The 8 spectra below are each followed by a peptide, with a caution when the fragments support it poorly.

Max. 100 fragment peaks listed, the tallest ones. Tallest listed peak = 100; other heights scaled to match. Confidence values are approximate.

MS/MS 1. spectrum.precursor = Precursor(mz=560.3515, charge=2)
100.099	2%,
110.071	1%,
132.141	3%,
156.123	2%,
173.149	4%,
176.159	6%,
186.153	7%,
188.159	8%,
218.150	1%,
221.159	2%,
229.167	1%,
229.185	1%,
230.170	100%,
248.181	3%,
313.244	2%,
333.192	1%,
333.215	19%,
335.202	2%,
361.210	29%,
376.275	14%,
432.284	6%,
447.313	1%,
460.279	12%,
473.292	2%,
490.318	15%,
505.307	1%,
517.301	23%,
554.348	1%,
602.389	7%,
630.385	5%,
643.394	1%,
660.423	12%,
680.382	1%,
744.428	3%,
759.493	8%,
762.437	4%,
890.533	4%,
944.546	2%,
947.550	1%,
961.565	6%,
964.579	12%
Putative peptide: [TMT6plex]-MAGIAAK[TMT6plex] (0.80)
Peak assignments: intact tag 230.170; b1 361.210; a1 333.215; y1 376.275; y6 759.493; b6 744.428; y2 447.313

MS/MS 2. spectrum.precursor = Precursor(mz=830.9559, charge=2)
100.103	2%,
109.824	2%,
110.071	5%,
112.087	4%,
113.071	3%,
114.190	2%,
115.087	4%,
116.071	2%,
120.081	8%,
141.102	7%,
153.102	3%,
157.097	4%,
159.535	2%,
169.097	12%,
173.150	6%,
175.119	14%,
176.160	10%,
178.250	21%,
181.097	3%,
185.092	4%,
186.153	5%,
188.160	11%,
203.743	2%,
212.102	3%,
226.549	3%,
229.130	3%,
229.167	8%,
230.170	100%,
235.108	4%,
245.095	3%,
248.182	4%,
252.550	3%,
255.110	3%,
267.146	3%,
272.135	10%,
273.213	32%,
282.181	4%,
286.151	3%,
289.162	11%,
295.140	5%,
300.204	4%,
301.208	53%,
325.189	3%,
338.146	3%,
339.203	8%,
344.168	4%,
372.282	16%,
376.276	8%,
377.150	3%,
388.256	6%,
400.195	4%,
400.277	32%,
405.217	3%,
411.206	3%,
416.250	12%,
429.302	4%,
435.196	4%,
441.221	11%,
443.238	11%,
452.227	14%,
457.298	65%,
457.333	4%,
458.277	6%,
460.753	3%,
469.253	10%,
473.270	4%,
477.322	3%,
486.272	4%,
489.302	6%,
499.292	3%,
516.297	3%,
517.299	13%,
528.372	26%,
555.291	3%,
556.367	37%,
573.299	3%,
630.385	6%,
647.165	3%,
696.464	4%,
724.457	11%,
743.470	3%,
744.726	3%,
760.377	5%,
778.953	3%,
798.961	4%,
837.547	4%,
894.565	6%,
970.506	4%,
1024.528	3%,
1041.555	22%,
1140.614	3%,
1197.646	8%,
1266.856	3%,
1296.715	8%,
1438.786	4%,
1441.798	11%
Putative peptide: [TMT6plex]-AVGVPALGFSPM[Oxidation]NR (0.99)
Mods: a TMT 6/10/11-plex tag on the N-terminus and oxidation on M12 | Formula: C71[13C]4H122N19[15N]O20S | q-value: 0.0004 | Species: Homo sapiens
Peak assignments: intact tag 230.170; b3 457.298; b1 301.208; b4 556.367; b2 400.277; a1 273.213; a4 528.372; y10-CH4SO 1041.555; a2 372.282; y1 175.119; b6 724.457; y2 289.162; y2-NH3 272.135; y4-CH4SO 469.253; y13-CH4SO 1296.715; immonium F 120.081; int PALG 339.203; y12-CH4SO 1197.646; b8 894.565; y7-CH4SO 760.377; immonium R-NH3 112.087; b7 837.547; a3 429.302; prec-CH4SO++ 798.961; a6 696.464; int PAL 282.181; int PALGF 486.272; int LGFS 405.217; y11-CH4SO 1140.614; int GVPA 325.189

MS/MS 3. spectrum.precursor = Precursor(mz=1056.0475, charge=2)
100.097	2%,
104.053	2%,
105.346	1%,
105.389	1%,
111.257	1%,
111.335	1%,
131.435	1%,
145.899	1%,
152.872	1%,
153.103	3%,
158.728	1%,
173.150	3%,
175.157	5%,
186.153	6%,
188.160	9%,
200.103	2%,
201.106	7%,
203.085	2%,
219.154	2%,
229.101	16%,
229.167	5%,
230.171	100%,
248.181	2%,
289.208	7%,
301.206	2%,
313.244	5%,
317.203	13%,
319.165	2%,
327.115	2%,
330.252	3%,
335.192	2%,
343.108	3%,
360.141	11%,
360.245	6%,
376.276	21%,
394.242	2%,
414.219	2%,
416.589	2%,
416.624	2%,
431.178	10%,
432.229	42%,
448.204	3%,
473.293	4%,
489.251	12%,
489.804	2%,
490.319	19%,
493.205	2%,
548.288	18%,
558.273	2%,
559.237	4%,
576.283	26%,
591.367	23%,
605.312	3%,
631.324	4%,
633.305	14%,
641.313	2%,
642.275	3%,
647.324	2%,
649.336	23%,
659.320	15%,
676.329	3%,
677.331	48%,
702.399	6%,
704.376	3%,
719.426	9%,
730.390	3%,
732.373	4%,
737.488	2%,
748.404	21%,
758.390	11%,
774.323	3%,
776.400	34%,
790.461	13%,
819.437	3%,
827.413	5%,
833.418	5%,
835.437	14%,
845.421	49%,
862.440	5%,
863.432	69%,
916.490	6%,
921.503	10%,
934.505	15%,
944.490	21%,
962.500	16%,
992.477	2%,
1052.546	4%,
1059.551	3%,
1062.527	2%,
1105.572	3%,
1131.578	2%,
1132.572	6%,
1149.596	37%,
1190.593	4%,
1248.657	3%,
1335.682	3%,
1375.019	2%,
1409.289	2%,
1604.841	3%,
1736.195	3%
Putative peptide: [TMT6plex]-SDGSTVSVPMMAQTNK[TMT6plex] (0.99)
Mods: a TMT 6/10/11-plex tag on the N-terminus and a TMT 6/10/11-plex tag on K16 | Formula: C82[13C]8H153N21[15N]2O30S2 | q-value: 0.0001 | Species: Homo sapiens
Peak assignments: intact tag 230.171; b7 863.432; b7-H2O 845.421; b5 677.331; b2 432.229; y8 1149.596; b6 776.400; b4 576.283; y3 591.367; a5 649.336; y1 376.276; b8-H2O 944.490; a6 748.404; y2 490.319; a4 548.288; b8 962.500; int PM 229.101; b5-H2O 659.320; a8 934.505; a7 835.437; b1 317.203; y5 790.461; b3 489.251; b6-H2O 758.390; int PMM 360.141; int PMMA 431.178; y6 921.503; y4 719.426; int PM-CO 201.106; a1 289.208; y8-NH3 1132.572; y4-NH3 702.399; y7 1052.546; int PMMAQ 559.237; b10 1190.593; y2-NH3 473.293; y9 1248.657; b9 1059.551; y13-H2O 1604.841; b4-H2O 558.273; int AQ 200.103; y8-H2O 1131.578; int MA 203.085; b2-H2O 414.219; immonium M 104.053

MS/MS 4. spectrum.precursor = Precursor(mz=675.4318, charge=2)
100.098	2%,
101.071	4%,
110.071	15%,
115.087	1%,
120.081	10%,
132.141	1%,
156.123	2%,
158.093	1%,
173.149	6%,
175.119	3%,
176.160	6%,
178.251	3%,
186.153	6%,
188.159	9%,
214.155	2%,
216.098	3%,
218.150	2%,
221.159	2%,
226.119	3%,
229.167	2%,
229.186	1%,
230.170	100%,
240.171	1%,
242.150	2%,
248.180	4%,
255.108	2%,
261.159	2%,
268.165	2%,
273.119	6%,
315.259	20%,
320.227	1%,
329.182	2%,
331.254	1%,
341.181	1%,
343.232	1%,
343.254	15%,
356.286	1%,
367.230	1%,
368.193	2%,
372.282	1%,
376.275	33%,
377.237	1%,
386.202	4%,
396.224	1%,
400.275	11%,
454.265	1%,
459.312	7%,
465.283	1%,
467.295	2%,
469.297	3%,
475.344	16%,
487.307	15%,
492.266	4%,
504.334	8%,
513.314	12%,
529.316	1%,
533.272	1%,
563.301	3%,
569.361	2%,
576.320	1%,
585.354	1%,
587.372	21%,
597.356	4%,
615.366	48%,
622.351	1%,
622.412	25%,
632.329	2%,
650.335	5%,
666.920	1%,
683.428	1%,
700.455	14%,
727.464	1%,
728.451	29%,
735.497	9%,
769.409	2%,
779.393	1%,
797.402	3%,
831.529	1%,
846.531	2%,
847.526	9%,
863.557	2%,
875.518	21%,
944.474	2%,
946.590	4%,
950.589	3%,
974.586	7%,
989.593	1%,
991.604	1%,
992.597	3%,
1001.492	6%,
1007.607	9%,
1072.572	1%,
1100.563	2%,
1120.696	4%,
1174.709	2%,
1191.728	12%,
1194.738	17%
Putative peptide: [TMT6plex]-LGSQIFVK[TMT6plex] (0.99)
Mods: a TMT 6/10/11-plex tag on the N-terminus and a TMT 6/10/11-plex tag on K8 | Formula: C58[13C]8H110N12[15N]2O15 | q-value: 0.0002 | Species: Homo sapiens
Peak assignments: intact tag 230.170; b4 615.366; y1 376.275; b5 728.451; y3 622.412; a4 587.372; b6 875.518; a1 315.259; y2 475.344; b3 487.307; b1 343.254; a5 700.455; b2 400.275; immonium F 120.081; y4 735.497; a6 847.526; y7 1007.607; b7 974.586; a3 459.312; int GSQ 273.119; immonium Q 101.071; int GSQI 386.202; b4-H2O 597.356; a7 946.590; y6 950.589; int SQ 216.098; b3-H2O 469.297; int GSQ-H2O 255.108; y5 863.557; y5-NH3 846.531; int IF 261.159; int SQI 329.182; int QI 242.150; int QI-CO 214.155; prec-NH3++ 666.920; a2 372.282; y7-H2O 989.593

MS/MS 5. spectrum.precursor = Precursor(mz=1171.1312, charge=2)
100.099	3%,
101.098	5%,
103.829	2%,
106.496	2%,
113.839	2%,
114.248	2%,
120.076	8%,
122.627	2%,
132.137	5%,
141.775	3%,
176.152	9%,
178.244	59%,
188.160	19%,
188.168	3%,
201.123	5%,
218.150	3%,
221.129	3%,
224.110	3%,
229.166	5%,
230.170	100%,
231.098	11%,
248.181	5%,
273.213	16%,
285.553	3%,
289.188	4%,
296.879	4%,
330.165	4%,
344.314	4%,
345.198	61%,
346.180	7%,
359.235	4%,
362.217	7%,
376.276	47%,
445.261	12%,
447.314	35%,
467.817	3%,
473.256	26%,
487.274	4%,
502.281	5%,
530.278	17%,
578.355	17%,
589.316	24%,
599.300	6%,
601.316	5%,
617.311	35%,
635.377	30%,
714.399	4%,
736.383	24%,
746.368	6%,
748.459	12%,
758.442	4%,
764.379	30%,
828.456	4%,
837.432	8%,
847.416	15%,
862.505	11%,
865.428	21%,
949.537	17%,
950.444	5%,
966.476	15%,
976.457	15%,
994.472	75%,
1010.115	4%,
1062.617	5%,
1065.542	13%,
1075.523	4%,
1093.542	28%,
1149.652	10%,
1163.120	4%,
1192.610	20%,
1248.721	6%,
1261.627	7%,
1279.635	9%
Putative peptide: [TMT6plex]-DQGSFTEVVSISNLGMAK[TMT6plex] (0.99)
Mods: a TMT 6/10/11-plex tag on the N-terminus and a TMT 6/10/11-plex tag on K18 | Formula: C96[13C]8H171N23[15N]2O33S | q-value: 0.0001 | Species: Homo sapiens
Peak assignments: intact tag 230.170; b7 994.472; b1 345.198; y1 376.276; b4 617.311; y2 447.314; y4 635.377; b5 764.379; b8 1093.542; b2 473.256; a4 589.316; a5 736.383; b6 865.428; b9 1192.610; b3 530.278; y7 949.537; y3 578.355; b7-H2O 976.457; a7 966.476; b6-H2O 847.416; a8 1065.542; y5 748.459; a2 445.261; y6 862.505; int TE 231.098; y9 1149.652; b10 1279.635; a6 837.432; b10-H2O 1261.627; b4-H2O 599.300; b5-H2O 746.368; y10 1248.721; int SI 201.123; y8 1062.617; a3 502.281; int TEV 330.165; b8-H2O 1075.523

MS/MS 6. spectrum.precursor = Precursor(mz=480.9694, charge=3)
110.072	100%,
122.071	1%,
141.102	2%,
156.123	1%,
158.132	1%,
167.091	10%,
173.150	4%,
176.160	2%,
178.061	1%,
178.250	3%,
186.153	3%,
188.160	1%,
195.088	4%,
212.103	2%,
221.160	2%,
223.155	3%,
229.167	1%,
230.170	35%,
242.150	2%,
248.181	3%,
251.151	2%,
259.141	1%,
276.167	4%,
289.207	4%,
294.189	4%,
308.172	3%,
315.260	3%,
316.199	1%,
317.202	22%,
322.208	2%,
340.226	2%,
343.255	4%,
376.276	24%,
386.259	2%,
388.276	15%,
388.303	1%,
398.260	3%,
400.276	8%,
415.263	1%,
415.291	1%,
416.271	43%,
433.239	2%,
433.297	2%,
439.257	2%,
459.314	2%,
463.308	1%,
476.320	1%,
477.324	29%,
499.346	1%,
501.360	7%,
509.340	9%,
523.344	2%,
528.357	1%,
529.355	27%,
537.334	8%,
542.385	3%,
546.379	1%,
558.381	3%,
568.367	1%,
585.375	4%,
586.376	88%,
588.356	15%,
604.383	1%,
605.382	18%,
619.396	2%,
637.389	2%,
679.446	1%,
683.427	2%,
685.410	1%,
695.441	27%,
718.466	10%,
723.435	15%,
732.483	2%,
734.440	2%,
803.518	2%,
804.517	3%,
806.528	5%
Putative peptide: [TMT6plex]-SVIGHLQTK[TMT6plex] (0.99)
Mods: a TMT 6/10/11-plex tag on the N-terminus and a TMT 6/10/11-plex tag on K9 | Formula: C59[13C]8H115N15[15N]2O17 | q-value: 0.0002 | Species: Homo sapiens
Peak assignments: immonium H 110.072; b4 586.376; b2 416.271; intact tag 230.170; y2 477.324; b3 529.355; a5 695.441; y1 376.276; b1 317.202; y3 605.382; a2 388.276; b5 723.435; y3-NH3 588.356; y4 718.466; int GH-CO 167.091; a3 501.360; y3-H2O++ 294.189; int GH 195.088; a1 289.207; int HL-CO 223.155; b2-H2O 398.260; int IGH 308.172; a4 558.381; int HL 251.151; y2-H2O 459.314; int LQ 242.150; b4-H2O 568.367

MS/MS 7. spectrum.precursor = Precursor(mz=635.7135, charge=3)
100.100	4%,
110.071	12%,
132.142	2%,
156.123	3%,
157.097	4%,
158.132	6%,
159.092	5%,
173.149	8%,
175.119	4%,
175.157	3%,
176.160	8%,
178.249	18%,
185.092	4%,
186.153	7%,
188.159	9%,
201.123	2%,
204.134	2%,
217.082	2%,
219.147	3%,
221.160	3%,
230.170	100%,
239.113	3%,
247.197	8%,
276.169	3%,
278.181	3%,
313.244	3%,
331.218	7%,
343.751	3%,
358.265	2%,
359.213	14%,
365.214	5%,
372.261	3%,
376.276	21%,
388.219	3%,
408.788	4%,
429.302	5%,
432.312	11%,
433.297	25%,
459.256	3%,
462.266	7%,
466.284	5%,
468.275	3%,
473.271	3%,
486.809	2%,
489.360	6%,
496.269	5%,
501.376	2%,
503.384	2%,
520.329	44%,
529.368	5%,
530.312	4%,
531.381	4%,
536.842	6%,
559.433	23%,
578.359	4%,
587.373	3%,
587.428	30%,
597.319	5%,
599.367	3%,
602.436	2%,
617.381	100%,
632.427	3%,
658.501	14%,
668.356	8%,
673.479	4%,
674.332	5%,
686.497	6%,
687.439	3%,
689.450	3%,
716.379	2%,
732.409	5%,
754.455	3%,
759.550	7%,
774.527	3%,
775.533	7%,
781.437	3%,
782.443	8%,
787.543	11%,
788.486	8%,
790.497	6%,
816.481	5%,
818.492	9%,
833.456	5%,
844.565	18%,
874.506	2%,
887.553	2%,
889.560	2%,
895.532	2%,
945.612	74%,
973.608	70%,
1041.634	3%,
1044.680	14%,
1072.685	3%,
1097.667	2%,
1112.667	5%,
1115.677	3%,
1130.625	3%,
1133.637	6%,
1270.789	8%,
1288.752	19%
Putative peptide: [TMT6plex]-K[TMT6plex]VTGEVTDPSGK[TMT6plex] (0.99)
Mods: a TMT 6/10/11-plex tag on the N-terminus, a TMT 6/10/11-plex tag on K1 and a TMT 6/10/11-plex tag on K12 | Formula: C75[13C]12H148N17[15N]3O26 | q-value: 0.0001 | Species: Homo sapiens
Peak assignments: intact tag 230.170; y4 617.381; a5 945.612; b5 973.608; y3 520.329; b1 587.428; y2 433.297; a1 559.433; y1 376.276; b8 1288.752; b4 844.565; a6 1044.680; a2 658.501; b3 787.543; a3 759.550; b2 686.497; b6++ 536.842; y6 833.456; y5 732.409; int PS 185.092; b7-H2O++ 578.359; int PS-CO 157.097; b2++ 343.751; b6 1072.685; y4-H2O 599.367; int VT 201.123; int TD 217.082; y1-H2O 358.265

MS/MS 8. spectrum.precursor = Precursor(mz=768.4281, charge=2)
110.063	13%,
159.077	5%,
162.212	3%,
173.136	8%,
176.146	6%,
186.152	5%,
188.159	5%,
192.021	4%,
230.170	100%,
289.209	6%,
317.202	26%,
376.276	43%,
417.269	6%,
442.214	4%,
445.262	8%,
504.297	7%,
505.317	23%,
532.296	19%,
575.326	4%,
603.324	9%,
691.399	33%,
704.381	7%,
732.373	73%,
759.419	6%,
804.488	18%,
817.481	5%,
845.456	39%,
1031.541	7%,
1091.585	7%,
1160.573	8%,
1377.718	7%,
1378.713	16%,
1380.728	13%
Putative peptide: [TMT6plex]-SQSAEIWEK[TMT6plex] (0.99)
Mods: a TMT 6/10/11-plex tag on the N-terminus and a TMT 6/10/11-plex tag on K9 | Formula: C63[13C]8H112N14[15N]2O21 | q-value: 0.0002 | Species: Homo sapiens
Peak assignments: intact tag 230.170; b5 732.373; y1 376.276; b6 845.456; y3 691.399; b1 317.202; y2 505.317; b3 532.296; y4 804.488; b4 603.324; b8 1160.573; b2 445.262; y7 1091.585; a3 504.297; a5 704.381; b7 1031.541; prec-H2O++ 759.419; a2 417.269; a1 289.209; int SA 159.077

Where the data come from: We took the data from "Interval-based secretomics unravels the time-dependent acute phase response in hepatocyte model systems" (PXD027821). Organism of origin: Homo sapiens. Secretomes dried, processed by SP3, digested with trypsin/LysC, TMT-labelled, pooled, high-pH reversed-phase fractionated into 8 fractions; nanoLC C18 50 cm, DDA on Q Exactive Plus or Orbitrap Fusion Lumos. Digested with trypsin.